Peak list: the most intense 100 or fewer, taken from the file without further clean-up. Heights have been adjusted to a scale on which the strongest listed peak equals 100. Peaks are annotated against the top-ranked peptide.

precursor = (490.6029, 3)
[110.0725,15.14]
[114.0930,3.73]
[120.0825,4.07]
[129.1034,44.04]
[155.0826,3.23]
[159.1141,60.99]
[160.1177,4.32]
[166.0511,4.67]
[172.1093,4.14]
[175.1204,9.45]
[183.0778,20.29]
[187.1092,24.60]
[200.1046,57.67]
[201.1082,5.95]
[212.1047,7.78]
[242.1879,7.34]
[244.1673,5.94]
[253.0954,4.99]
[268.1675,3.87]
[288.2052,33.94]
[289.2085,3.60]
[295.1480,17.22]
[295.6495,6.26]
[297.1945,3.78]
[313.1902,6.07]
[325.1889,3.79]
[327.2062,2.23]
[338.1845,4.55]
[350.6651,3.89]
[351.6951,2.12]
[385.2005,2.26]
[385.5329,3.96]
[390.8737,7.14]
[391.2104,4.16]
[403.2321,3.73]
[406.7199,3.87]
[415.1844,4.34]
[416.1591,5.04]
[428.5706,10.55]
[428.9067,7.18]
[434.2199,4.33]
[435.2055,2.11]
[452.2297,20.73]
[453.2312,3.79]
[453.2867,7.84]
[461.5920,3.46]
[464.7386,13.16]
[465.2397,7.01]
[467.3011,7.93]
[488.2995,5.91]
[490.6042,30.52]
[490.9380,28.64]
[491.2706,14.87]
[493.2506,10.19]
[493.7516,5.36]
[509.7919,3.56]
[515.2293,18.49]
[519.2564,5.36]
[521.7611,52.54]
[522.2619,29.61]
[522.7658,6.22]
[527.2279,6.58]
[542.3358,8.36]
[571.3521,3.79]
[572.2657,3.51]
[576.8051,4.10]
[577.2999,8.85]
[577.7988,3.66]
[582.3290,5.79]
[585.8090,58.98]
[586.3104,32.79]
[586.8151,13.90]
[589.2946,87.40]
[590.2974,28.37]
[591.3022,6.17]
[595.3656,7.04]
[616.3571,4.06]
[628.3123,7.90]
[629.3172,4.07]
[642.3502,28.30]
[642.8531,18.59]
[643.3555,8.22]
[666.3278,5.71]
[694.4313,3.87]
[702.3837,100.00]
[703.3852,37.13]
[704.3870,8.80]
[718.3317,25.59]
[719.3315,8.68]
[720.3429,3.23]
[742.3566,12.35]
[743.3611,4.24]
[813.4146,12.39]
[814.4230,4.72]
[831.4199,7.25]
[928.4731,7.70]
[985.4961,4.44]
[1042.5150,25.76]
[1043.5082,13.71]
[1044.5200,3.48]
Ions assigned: 175.1204 [y1]; 338.1845 [y2]; 452.2297 [y3]; 589.2946 [y4]; 295.1480 [y4++]; 718.3317 [y5]; 831.4199 [y6]; 928.4731 [y7]; 464.7386 [y7++]; 985.4961 [y8]; 493.2506 [y8++]; 1042.5150 [y9]; 521.7611 [y9++]; 585.8090 [y10++]; 390.8737 [y10+++]; 642.3502 [y11++]; 428.5706 [y11+++]; 461.5920 [y12+++]; 187.1092 [b2]; 542.3358 [b6]; 509.7919 [b10++]; 434.2199 [y3-H2O]; 435.2055 [y3-NH3]; 572.2657 [y4-NH3]; 350.6651 [y5-H2O++]; 813.4146 [y6-H2O]; 576.8051 [y10-H2O++]; 577.2999 [y10-NH3++]; 467.3011 [b5-H2O]; 159.1141 [a2]; 490.6042 [prec+++]; 155.0826 [int GP]; 212.1047 [int GGP]; 242.1879 [int IK]; 268.1675 [int GPL]; 325.1889 [int GGPL]; 110.0725 [immonium H]; 160.1177 [a2 isotope]; 295.6495 [y4++ isotope]; 391.2104 [y10+++ isotope]; 428.9067 [y11+++ isotope]; 453.2312 [y3 isotope]; 465.2397 [y7++ isotope]; 490.9380 [prec+++ isotope]; 491.2706 [prec+++ 2nd isotope]; 493.7516 [y8++ isotope]; 522.2619 [y9++ isotope]; 522.7658 [y9++ 2nd isotope]; 577.7988 [y10-NH3++ isotope]; 586.3104 [y10++ isotope]; 586.8151 [y10++ 2nd isotope]; 590.2974 [y4 isotope]; 591.3022 [y4 2nd isotope]; 642.8531 [y11++ isotope]; 643.3555 [y11++ 2nd isotope]; 719.3315 [y5 isotope]; 814.4230 [y6-H2O isotope]
Plausible peptides:
#1 SVIKGGPLEHNYR: 99%
Bond coverage: 12 of 12 | Species: Homo sapiens | Neutral mass: 1468.787 Da | Order not fixed by the main ion series: none

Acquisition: Species: Homo sapiens. The protease here was trypsin. Frag. method: HCD.